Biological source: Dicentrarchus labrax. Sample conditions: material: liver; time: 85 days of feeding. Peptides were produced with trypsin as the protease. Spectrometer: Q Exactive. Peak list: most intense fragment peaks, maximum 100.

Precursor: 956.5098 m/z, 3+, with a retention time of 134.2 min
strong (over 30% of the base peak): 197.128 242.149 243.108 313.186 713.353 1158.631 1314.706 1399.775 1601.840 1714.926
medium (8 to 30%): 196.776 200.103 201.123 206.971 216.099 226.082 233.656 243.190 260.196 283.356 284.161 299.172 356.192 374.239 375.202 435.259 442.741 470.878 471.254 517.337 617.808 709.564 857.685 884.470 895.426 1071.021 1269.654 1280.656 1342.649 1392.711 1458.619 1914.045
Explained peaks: 517.337 = y4, 1158.631 = y10, 1399.775 = y12, 1601.840 = y14, 1714.926 = y15, 1914.045 = y17, 242.149 = b3, 313.186 = b4, 1269.654 = y11-NH3, 299.172 = internal-VAQ, 356.192 = internal-QNL
What it could be:
* AAVAQSAQNLAQISDLQAQLEEALKEK (prob. 90%)
Modified residues: none; Precursor error: +1.4 ppm; Bonds covered: 8 of 26; From protein: Myosin XVIIIAb (myo18ab, A0A8C4GJL4); Taxon: Dicentrarchus labrax; Neutral mass: 2866.508 Da